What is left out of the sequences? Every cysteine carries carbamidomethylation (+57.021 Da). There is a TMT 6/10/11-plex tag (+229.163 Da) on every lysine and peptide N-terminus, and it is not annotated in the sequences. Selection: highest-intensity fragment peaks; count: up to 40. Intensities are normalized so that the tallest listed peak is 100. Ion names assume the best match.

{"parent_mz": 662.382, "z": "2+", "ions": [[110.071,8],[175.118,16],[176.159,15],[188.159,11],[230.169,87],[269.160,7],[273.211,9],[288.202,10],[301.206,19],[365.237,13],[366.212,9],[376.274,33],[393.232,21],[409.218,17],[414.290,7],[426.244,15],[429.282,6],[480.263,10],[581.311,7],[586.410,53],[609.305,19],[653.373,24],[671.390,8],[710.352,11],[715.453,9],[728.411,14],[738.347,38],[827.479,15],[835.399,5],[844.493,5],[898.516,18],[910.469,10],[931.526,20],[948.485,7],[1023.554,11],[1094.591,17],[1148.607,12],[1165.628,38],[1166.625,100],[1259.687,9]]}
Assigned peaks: 376.27 [y1 +K]; 586.41 [y3 +PL]; 715.45 [y4 +E]; 844.49 [y5 +E]; 931.53 [y6 +S]; 393.23 [b1 +Y]; 480.26 [b2 +S]; 609.31 [b3 +E]; 738.35 [b4 +E]; 835.40 [b5 +P]; 948.49 [b6 +L]; 365.24 [a1]; 581.31 [a3]; 710.35 [a4]; 653.37 [prec-H2O++]; 230.17 [tag ion]
Best hit: YSEEPLK, very high
Elemental formula: C55[13C]8H100N10[15N]2O18
Calculated mass: 1322.7488 Da
Intensity explained: 48%
Bonds covered: 6 of 6
Organism: Nematostella vectensis
Residues whose order the peaks leave open: none

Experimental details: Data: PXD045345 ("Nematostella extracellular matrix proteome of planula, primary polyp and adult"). Source species: Nematostella vectensis. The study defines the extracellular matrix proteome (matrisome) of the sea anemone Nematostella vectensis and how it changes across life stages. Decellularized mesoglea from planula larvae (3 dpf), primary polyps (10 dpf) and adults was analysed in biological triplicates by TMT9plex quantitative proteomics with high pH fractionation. The sample: material: decellularized mesoglea (extracellular matrix). The proteins had been digested by trypsin. Run on Q Exactive.